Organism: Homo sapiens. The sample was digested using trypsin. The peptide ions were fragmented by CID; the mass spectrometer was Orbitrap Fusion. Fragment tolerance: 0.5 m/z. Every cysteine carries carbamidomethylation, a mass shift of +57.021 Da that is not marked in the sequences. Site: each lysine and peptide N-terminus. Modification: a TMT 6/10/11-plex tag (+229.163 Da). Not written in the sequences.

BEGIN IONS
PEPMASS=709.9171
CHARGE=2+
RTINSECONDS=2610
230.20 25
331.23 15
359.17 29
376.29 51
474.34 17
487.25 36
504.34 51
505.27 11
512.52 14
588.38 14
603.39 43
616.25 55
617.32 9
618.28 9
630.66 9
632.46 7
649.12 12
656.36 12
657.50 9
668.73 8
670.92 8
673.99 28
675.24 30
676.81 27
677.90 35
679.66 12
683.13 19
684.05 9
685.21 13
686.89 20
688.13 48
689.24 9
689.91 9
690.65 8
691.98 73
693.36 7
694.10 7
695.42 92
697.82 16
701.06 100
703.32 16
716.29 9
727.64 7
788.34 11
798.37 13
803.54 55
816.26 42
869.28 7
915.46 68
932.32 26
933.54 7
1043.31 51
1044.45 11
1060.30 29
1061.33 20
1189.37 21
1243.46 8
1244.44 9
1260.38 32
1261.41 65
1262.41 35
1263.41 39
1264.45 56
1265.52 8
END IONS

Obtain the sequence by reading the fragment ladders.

Precursor: m/z 709.9171; charge: 2+; neutral mass: 1417.820 Da.

From a start of water plus a proton (19.018), the y ions read from the C-terminal end:
y1 376.29: +357.27 = K(+229.16)
y2 504.34: +128.05 = Q
y3 603.39: +99.05 = V
y5 803.54: +200.15 = perhaps A + E, or L/I + S, or T + V (order unknown)
Delta mass, final y ion to intact peptide (MH+): 615.29 = a gap of unknown composition

Reading the b ions from the N-terminus, with a proton (1.007) as the start:
b1 359.17: +358.16 = E with the terminal +229.16
b2 487.25: +128.08 = Q
b3 616.25: +129.00 = E
b4 703.32: +87.07 = S
b5 816.26: +112.94 = L/I
b6 915.46: +99.20 = V
Gap between the last b ion and the whole peptide (MH+, less water): 485.36 = perhaps K(+229.16) + Q (order unknown)

Match: EQESLVQK, calculated mass 1417.818 Da. These steps cannot tell L from I.

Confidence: high, 99%
Peaks accounted for:
* 331.23 = a1
* 359.17 = b1
* 376.29 = y1
* 487.25 = b2
* 504.34 = y2
* 505.27 = y2 isotope
* 588.38 = a3
* 603.39 = y3
* 616.25 = b3
* 617.32 = b3 isotope
* 685.21 = b4-H2O
* 701.06 = precursor-H2O^2+
* 703.32 = b4
* 798.37 = b5-H2O
* 803.54 = y5
* 816.26 = b5
* 915.46 = b6